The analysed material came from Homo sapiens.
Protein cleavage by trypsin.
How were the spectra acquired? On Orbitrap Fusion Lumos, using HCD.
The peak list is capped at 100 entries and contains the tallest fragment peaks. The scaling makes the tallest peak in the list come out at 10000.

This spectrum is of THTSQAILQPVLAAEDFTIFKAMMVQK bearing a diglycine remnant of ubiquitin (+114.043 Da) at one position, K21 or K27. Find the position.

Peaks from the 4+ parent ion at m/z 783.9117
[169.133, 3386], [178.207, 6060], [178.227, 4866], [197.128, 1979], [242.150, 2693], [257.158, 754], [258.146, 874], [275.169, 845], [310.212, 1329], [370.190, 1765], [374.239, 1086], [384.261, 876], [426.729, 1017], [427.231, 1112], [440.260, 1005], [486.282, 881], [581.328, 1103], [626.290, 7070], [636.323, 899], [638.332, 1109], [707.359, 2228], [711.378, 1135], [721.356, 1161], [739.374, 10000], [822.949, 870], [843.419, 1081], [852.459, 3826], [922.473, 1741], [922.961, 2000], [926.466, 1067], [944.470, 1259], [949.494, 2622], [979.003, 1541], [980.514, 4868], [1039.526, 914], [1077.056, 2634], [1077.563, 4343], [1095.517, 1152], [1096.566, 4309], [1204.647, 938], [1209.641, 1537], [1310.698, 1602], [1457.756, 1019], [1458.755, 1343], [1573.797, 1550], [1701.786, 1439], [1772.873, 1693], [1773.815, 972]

The site that agrees with y3 at 374.239, y5 at 636.323 and y6 at 707.359 is K21 and not K27. The site of modification is K21; the peptide is THTSQAILQPVLAAEDFTIFK[GG]AMMVQK.

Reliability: 0.99
Assignments: 275.169 = y2, 374.239 = y3, 636.323 = y5, 707.359 = y6, 949.494 = y7, 1096.566 = y8, 1209.641 = y9, 1310.698 = y10, 1457.756 = y11, 1772.873 = y14, 979.003 = y16(2+), 1077.056 = y18(2+), 626.290 = b6, 739.374 = b7, 370.190 = b7(2+), 852.459 = b8, 426.729 = b8(2+), 980.514 = b9, 1077.563 = b10, 257.158 = y2-H2O, 258.146 = y2-NH3, 721.356 = b7-H2O, 1204.647 = b21-H2O(2+), 711.378 = a7, 169.133 = int. PV-CO, 197.128 = int. PV, 242.150 = int. LQ, 310.212 = int. PVL, 581.328 = int. PVLAAE, 427.231 = b8(2+) 13C, 1458.755 = y11 13C